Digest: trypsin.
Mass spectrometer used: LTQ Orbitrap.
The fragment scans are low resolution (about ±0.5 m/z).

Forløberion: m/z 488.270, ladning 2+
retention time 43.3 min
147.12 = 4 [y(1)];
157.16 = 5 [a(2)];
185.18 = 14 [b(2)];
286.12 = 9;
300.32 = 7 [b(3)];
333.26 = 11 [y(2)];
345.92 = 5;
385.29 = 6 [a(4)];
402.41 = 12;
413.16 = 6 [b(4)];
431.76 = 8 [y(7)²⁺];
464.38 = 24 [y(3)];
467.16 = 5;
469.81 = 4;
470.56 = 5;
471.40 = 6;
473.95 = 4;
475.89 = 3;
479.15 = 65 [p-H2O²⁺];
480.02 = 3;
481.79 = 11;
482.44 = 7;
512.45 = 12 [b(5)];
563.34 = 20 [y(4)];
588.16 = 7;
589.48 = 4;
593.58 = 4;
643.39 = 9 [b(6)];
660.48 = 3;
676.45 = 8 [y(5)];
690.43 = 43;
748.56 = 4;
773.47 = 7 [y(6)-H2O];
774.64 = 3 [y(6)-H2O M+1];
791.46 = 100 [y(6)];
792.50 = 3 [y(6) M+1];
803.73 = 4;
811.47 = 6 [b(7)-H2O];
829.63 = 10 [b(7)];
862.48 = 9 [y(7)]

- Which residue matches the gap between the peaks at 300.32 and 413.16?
  The match is leucine or isoleucine (L/I): gap 112.84, residue mass 113.08.

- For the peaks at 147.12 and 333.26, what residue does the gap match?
  The gap amounts to 186.14; the matching residue is tryptophan (W) at residue mass 186.08.

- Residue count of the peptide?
  Its length is 8 residues.

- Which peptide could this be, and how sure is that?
  LADLVMWK
Conf.: 0.99

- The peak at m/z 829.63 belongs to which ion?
  The peak at m/z 829.63 belongs to b(7), i.e. the first 7 residues (LADLVMW), charge 1+.